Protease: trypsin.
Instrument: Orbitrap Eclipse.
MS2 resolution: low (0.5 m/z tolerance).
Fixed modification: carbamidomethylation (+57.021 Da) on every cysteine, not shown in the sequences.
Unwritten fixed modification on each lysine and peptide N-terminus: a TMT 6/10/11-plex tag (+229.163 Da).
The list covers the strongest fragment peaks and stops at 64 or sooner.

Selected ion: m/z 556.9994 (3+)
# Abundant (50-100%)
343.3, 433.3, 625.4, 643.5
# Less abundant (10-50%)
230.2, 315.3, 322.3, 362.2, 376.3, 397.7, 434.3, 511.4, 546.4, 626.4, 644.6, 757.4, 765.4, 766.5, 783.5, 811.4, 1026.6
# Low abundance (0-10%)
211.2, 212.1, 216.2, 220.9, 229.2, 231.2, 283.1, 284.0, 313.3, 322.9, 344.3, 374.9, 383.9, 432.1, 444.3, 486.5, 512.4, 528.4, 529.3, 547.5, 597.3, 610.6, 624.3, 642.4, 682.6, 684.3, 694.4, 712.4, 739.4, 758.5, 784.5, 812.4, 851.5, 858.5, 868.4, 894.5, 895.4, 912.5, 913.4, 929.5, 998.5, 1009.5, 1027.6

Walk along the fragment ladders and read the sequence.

Precursor (3+) at m/z 556.9994: neutral mass 1667.976 Da.

y series | from C-terminus | start H2O + H+ (19.018):
y1 376.3: +357.3 = K(+229.16)
y2 433.3: +57.0 = G
y3 546.4: +113.1 = L/I
y4 643.5: +97.1 = P
y5 757.4: +113.9 = N
y6 858.5: +101.1 = T
Step from the last y ion to MH+: 810.5 = an open gap

b ions: N-terminus first, starting mass one proton (1.007):
b1 343.3: +342.3 = L/I with the terminal +229.16
b3 511.4: +168.1 = possibly A + P
b4 625.4: +114.0 = N
b5 811.4: +186.0 = W
b6 912.5: +101.1 = T
b7 1026.6: +114.1 = N

So far the sequence reads L<gap 168.1>NWTNPLGK, with masses in place of the unread parts. L stands for leucine or isoleucine, which have the same mass.

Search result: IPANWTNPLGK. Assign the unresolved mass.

The gap of 168.1 is PA, calculated 168.090.
The peptide's calculated mass is 1667.976 Da.

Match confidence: confident
Marked peaks: 315.3 a1, 322.3 y4^2, 343.3 b1, 376.3 y1, 397.7 b5-H2O^2 or b5-NH3^2, 433.3 y2, 434.3 y2 iso1, 511.4 b3, 512.4 b3 iso1, 528.4 y3-H2O, 546.4 y3, 547.5 y3 iso1, 625.4 b4, 643.5 y4, 644.6 y4 iso1, 757.4 y5, 758.5 y5 iso1, 811.4 b5, 812.4 b5 iso1, 858.5 y6, 894.5 b6-H2O, 912.5 b6, 913.4 b6 iso1, 1009.5 b7-NH3, 1026.6 b7, 1027.6 b7 iso1